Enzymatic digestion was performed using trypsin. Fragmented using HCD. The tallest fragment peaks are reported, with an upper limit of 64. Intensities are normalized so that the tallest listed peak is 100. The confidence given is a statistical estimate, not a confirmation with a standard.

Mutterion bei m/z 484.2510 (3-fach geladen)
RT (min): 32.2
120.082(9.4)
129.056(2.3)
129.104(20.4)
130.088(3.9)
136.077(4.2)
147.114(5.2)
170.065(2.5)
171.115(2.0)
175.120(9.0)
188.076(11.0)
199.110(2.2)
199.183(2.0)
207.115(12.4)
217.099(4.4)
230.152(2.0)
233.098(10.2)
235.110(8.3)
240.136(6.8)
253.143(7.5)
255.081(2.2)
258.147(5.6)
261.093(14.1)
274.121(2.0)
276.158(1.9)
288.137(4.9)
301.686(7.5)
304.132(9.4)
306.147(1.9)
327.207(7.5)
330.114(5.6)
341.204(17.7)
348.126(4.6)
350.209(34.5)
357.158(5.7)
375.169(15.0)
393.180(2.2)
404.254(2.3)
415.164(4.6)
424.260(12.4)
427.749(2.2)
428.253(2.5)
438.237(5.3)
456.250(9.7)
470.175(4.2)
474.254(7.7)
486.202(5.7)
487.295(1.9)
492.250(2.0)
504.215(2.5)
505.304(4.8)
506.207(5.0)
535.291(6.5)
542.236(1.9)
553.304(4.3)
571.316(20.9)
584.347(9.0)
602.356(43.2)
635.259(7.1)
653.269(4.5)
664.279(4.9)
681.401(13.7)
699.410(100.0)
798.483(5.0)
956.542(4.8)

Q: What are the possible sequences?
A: MESFSAVPPTKEK
ID confidence: 99%

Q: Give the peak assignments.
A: 120.082 is Imm-F; 129.104 is y1-H2O+; 130.088 is y1-NH3+; 147.114 is y1+; 171.115 is AV internal; 199.110 is PT internal; 207.115 is SF-CO internal; 217.099 is SF-H2O internal; 230.152 is TK internal; 233.098 is a2+; 235.110 is SF internal; 258.147 is y2-H2O+; 261.093 is b2+; 276.158 is y2+; 288.137 is FSA-H2O internal; 306.147 is FSA internal; 327.207 is PTK internal; 330.114 is b3-H2O+; 341.204 is y6-H2O++; 348.126 is b3+; 350.209 is y6++; 393.180 is SFSA internal; 404.254 is y3+; 424.260 is PPTK internal; 456.250 is PTKE internal; 487.295 is y4-H2O+; 505.304 is y4+; 553.304 is PPTKE internal; 584.347 is y5-H2O+; 602.356 is y5+; 635.259 is b6-H2O+; 653.269 is b6+; 681.401 is y6-H2O+; 699.410 is y6+; 798.483 is y7+; 956.542 is y9+

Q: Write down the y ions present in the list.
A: y1, y2, y3, y4, y5, y6, y7 and y9.

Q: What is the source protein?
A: Ankyrin repeat and KH domain-containing protein 1 (ANKHD1, Q8IWZ3), residues 2018 to 2030.

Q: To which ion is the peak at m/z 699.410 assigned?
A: m/z 699.410 is labelled y6+, which refers to the last 6 residues (PPTKEK), charge 1+.